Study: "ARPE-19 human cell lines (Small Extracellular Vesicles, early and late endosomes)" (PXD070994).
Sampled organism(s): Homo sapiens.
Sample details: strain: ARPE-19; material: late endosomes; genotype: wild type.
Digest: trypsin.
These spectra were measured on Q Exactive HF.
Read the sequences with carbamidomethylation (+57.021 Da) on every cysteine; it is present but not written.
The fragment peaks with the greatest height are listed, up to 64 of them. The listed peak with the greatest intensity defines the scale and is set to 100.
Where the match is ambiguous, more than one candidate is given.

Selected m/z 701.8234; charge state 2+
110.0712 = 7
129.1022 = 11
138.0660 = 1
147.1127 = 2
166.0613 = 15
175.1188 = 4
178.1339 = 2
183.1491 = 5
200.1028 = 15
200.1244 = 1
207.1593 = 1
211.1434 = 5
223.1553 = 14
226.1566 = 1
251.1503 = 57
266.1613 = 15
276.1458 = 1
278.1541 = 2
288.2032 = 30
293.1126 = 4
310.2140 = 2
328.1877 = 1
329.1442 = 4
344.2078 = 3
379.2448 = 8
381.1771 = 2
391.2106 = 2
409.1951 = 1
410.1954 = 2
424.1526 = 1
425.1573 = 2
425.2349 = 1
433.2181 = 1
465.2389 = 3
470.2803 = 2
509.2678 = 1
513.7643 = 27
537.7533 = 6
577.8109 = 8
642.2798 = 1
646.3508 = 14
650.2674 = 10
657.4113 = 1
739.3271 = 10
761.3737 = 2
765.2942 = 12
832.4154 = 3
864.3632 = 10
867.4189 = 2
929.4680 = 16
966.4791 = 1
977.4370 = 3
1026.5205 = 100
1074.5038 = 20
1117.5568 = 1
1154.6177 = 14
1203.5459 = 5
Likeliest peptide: AQEPLVDGCSGGGR
How sure: 0.99
Formula: C55H91N19O22S
Mass error: +1.1 ppm
Intensity explained: 17%
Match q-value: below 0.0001
From protein: Endoplasmic reticulum metallopeptidase 1 (ERMP1, Q7Z2K6)
Residues: 35-48
Taxon: Homo sapiens
Precursor neutral mass: 1401.632 Da
Order not shown by the fragments: A1-Q2, P4-L5, G8-C9, S10-G13
Ions assigned:
ion	m/z
y11	1074.5038
b2	200.1028
y8	765.2942
y9	864.3632
y7	650.2674
y11++	537.7533
y12	1203.5459
y1	175.1188
b3	329.1442
y5	433.2181